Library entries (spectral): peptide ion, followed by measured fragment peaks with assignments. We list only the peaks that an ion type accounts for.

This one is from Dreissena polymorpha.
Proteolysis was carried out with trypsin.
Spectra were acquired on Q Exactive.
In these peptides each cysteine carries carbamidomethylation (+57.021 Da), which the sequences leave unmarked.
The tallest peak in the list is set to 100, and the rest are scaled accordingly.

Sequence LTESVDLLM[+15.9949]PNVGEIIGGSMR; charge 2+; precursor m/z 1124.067
175.119 14% "y1" | 197.129 5% "b2-H2O" | 201.124 6% "internal-DL-CO" | 215.139 4% "b2" | 228.134 4% "internal-IGG" | 229.119 4% "internal-DL" | 507.235 13% "y5" | 620.315 5% "y6" | 627.300 5% "b6-H2O" | 645.306 5% "b6"
733.406 5% "y7" | 740.386 7% "b7-H2O" | 853.454 2% "b8-H2O" | 919.467 14% "y9" | 1000.510 4% "b9-H2O" | 1018.518 5% "b9" | 1092.068 5% "p-CH4SO++" | 1115.560 4% "b10" | 1132.571 2% "y11" | 1211.603 2% "b11-H2O"
1212.606 6% "y12-NH3" | 1229.630 100% "b11" | 1312.671 22% "y13-CH4SO" | 1376.665 22% "y13" | 1425.748 14% "y14-CH4SO" | 1489.751 10% "y14" | 1602.808 2% "y15" | 1717.855 6% "y16"
Confidence: firm, 99%

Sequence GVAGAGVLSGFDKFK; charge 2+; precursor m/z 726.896
120.081 15% "immonium F" | 129.066 15% "internal-AG" | 129.102 100% "a2" | 130.087 10% "y1-NH3" | 143.118 5% "internal-VA-CO" | 147.113 16% "y1" | 157.097 41% "b2" | 171.113 7% "internal-VA" | 183.113 18% "internal-LS-H2O" | 186.088 5% "internal-GAG"
201.123 9% "internal-LS" | 228.134 16% "b3" | 244.129 7% "internal-DK" | 257.125 23% "internal-AGAG" | 257.161 18% "a4" | 285.156 23% "b4" | 294.182 10% "y2" | 328.198 40% "a5" | 356.192 20% "b5" | 385.218 12% "a6"
407.155 6% "internal-SGFD" | 413.213 10% "b6" | 422.277 14% "y3" | 484.287 10% "a7" | 494.273 13% "b7-H2O" | 512.286 6% "b7" | 537.304 8% "y4" | 549.305 7% "y10++" | 613.333 12% "y12++" | 648.852 14% "y13++"
694.391 9% "b9-H2O" | 741.392 19% "y6" | 828.424 55% "y7" | 923.504 5% "y8-H2O" | 941.509 73% "y8" | 1040.578 15% "y9" | 1097.597 48% "y10" | 1168.629 11% "y11" | 1225.656 21% "y12" | 1296.693 15% "y13"
Confidence: firm, 99%

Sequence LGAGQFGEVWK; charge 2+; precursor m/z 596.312
84.045 10% "immonium E-H2O" | 84.081 17% "immonium K-NH3" | 86.097 100% "immonium L/I" | 101.071 16% "immonium Q" | 102.056 6% "immonium E" | 120.081 40% "immonium F" | 129.066 10% "internal-GA" | 129.103 24% "y1-H2O" | 130.087 9% "y1-NH3" | 143.118 13% "a2"
147.113 20% "y1" | 158.093 9% "internal-GQ-CO" | 159.092 11% "immonium W" | 171.113 45% "b2" | 186.087 16% "internal-GQ" | 187.072 3% "internal-GE" | 201.123 5% "internal-EV-CO" | 229.119 7% "internal-EV" | 242.150 8% "b3" | 257.125 3% "internal-AGQ"
276.135 5% "internal-QF" | 299.172 5% "b4" | 333.192 20% "y2" | 334.141 5% "internal-FGE" | 432.261 8% "y3" | 433.212 6% "internal-FGEV" | 618.327 18% "y5" | 765.395 27% "y6" | 950.465 12% "y8" | 1021.506 7% "y9"
1078.524 19% "y10"
Confidence: firm, 99%

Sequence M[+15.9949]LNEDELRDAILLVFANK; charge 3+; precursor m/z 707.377
147.113 21% "y1" | 197.128 16% "b2-CH4SO" | 199.180 7% "internal-IL-CO" | 219.113 7% "internal-FA" | 219.149 7% "internal-VF-CO" | 227.175 9% "internal-IL" | 233.132 100% "a2" | 244.129 19% "y2-NH3" | 247.143 8% "internal-VF" | 261.126 23% "b2"
261.156 42% "y2" | 315.167 7% "y3-NH3" | 332.192 33% "y3" | 375.169 7% "b3" | 479.262 52% "y4" | 566.750 12% "b9++" | 578.330 31% "y5" | 602.272 13% "b10++" | 686.919 8% "y12++" | 691.416 24% "y6"
804.496 19% "y7" | 808.953 7% "y14++" | 921.974 9% "b16-NH3++" | 987.037 7% "y17++" | 1203.529 10% "b10"
Confidence: firm, 99%

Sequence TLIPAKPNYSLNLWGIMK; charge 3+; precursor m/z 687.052
147.113 12% "y1" | 159.092 10% "immonium W" | 187.144 100% "a2" | 215.139 65% "b2" | 278.153 12% "y2" | 297.192 16% "internal-PAK" | 448.259 10% "y4" | 634.336 10% "y5" | 671.355 6% "internal-PAKPNY" | 861.465 6% "y7"
866.474 8% "y15++" | 1061.577 6% "y9" | 1435.746 29% "y12"
Confidence: firm, 99%